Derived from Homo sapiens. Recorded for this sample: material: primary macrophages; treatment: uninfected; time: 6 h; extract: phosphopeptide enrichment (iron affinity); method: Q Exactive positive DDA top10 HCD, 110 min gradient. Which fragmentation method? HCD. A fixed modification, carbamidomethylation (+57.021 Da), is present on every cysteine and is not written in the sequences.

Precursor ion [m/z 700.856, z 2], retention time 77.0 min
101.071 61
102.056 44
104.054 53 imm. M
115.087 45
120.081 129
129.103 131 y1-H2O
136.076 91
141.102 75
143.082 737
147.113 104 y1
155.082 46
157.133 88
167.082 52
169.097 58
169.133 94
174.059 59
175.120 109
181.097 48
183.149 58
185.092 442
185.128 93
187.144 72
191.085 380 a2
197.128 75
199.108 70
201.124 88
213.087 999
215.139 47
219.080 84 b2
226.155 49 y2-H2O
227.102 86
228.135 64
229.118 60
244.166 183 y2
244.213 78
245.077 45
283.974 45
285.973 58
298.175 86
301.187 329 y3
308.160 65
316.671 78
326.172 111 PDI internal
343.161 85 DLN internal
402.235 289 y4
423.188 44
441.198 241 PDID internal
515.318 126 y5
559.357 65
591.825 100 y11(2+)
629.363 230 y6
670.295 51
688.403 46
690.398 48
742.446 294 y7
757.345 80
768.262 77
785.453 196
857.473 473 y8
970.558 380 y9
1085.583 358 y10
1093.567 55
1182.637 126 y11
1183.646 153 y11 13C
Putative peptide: SMPDIDLNLTGPK (0.99)
PTMs: none | Elemental formula: C60H101N15O21S | Share of listed intensity explained: 46% | Observed mass: 1399.697 Da